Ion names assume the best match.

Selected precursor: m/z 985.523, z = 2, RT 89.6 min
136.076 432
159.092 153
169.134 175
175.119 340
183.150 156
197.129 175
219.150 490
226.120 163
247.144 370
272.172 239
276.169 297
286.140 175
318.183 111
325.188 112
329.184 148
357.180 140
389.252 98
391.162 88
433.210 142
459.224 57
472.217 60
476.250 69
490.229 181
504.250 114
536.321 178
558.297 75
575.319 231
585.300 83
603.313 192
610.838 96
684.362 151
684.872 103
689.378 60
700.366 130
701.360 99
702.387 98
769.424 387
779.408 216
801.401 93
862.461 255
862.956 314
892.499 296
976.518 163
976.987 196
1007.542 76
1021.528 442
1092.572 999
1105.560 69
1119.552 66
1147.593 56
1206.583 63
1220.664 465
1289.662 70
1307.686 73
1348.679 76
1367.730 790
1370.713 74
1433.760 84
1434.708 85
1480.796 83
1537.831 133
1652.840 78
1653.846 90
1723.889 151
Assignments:
175.119	y1
276.169	y2
389.252	y3
536.321	y4
779.408	y6
892.499	y7
1021.528	y8
1092.572	y9
1220.664	y10
610.838	y10++
1367.730	y11
684.362	y11++
1480.796	y12
1537.831	y13
769.424	y13++
1652.840	y14
1723.889	y15
862.461	y15++
247.144	b2
318.183	b3
433.210	b4
490.229	b5
603.313	b6
1434.708	b13
472.217	b5-H2O
585.300	b6-H2O
219.150	a2
575.319	a6
976.518	parent-H2O++
286.140	int. VAD
329.184	int. KAE
357.180	int. ELN
391.162	int. NEF
476.250	int. FKAE
504.250	int. LNEF
862.956	y15++ isotope
1653.846	y14 isotope
Rank 1: FVADGIFKAELNEFLTR
Assignment confidence: 0.99
Explained intensity: 73%
Backbone bonds with an ion: 14 of 16
Precursor neutral mass: 1969.031 Da
Order not shown by the fragments: F1-V2, N12-E13

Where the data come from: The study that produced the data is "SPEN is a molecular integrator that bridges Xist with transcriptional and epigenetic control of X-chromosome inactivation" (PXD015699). The sample comes from Mus musculus. Sample conditions: material: nuclear extract; extract: GFP-trap immunoprecipitate. For digestion, trypsin was used. Spectra were acquired by HCD fragmentation; the instrument was Q Exactive HF-X.